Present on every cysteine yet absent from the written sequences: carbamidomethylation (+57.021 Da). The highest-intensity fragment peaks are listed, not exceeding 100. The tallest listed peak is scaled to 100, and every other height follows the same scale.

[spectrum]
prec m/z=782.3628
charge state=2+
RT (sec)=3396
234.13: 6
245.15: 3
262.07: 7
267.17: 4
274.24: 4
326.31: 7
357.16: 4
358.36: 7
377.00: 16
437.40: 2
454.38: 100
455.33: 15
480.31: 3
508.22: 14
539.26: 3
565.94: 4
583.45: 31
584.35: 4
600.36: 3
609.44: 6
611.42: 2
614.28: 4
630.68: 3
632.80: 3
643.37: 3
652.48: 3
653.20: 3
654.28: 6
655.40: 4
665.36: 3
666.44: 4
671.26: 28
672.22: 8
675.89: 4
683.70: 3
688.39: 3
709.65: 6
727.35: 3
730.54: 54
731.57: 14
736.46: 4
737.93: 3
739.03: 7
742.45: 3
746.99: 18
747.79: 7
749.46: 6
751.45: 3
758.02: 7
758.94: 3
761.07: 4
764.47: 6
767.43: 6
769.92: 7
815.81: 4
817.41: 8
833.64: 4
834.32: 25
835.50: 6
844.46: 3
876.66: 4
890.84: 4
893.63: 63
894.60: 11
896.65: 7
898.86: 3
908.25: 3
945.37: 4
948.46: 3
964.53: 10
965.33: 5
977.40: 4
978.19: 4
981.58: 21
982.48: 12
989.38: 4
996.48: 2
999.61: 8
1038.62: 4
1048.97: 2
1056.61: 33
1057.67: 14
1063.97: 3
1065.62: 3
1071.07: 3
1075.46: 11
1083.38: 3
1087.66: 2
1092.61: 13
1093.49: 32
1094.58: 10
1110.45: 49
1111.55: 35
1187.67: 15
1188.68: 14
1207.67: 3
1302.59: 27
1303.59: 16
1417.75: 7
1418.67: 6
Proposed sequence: NFDMYYFEPPLK, probability 99%
PTMs: none
Molecular formula: C76H102N14O20S
Monoisotopic mass: 1562.7116 Da
Precursor mass error: -0.3 ppm
Backbone bonds with an ion: 9 of 11
Protein: Acyloxyacyl hydrolase (ACA1_253120, L8HD62)
Measured neutral mass: 1562.711 Da
Residues the ladder does not order: N1-F2, P10-L11
Marked peaks: {"y4": 454.38, "y5 +E": 583.45, "y6 +F": 730.54, "y7 +Y": 893.63, "y8 +Y": 1056.61, "y9 +M": 1187.67, "y10 +D": 1302.59, "b2 +NF": 262.07, "b3 +D": 377.00, "b4 +M": 508.22, "b5 +Y": 671.26, "b6 +Y": 834.32, "b7 +F": 981.58, "b8 +E": 1110.45, "b9 +P": 1207.67, "b11 +PL": 1417.75, "y4-NH3": 437.40, "y8-H2O": 1038.62, "b2-NH3": 245.15, "b5-NH3": 654.28, "b6-NH3": 817.41, "b7-NH3": 964.53, "b8-H2O": 1092.61, "b8-NH3": 1093.49, "a2": 234.13, "a4": 480.31, "a5": 643.37, "y4 13C": 455.33, "y5 13C": 584.35, "b5 13C": 672.22, "y6 13C": 731.57, "b6 13C": 835.50, "y7 13C": 894.60, "b7 13C": 982.48, "y8 13C": 1057.67, "b8-NH3 13C": 1094.58, "b8 13C": 1111.55, "y9 13C": 1188.68, "y10 13C": 1303.59, "b11 13C": 1418.67}

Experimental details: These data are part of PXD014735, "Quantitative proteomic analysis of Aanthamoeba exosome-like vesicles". The sample was sourced from Acanthamoeba castellanii. EVs isolated from cell-free PYG culture medium by centrifugation and exosome isolation reagent; 10 µg protein reduced, alkylated, trypsin digested in solution, desalted; nanoLC-LTQ-Orbitrap, CID, label-free. Sample details: strain: ATCC 30010; material: extracellular vesicles from culture supernatant; medium: PYG medium (proteose peptone yeast extract glucose); extract: exosome-like vesicle protein, trypsin digest, desalted. Enzyme used for proteolysis: trypsin. The fragmentation method was CID, and the measurements were made on LTQ Orbitrap. The fragment scans are low resolution (about ±0.5 m/z).